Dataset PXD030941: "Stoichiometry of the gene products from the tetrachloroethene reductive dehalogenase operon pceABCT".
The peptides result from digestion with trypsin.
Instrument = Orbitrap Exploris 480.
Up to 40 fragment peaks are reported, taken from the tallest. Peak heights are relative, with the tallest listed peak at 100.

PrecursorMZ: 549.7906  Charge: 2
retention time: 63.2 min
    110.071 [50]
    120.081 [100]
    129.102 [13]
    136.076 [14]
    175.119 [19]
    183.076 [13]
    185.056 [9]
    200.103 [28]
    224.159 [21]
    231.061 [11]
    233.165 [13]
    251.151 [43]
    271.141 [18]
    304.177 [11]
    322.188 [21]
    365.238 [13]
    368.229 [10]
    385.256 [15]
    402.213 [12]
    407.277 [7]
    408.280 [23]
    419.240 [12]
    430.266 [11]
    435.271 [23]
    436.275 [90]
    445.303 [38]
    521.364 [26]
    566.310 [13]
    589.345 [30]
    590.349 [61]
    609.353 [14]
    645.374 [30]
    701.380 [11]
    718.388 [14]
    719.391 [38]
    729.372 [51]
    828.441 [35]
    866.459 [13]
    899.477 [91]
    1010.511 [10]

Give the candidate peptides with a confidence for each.
AQAVYFPFR (0.99)

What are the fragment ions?
120.081 → immonium F
136.076 → immonium Y
175.119 → y1+
183.076 → b2-NH3+
200.103 → b2+
271.141 → b3+
304.177 → y2-H2O+
322.188 → y2+
402.213 → y3-NH3+
419.240 → y3+
566.310 → y4+
729.372 → y5+
828.441 → y6+
899.477 → y7+
1010.511 → y8-NH3+

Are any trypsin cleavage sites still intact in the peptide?
None present.

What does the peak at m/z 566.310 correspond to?
The peak at m/z 566.310 is assigned to y4+, which represents the last 4 residues (FPFR), charge 1+.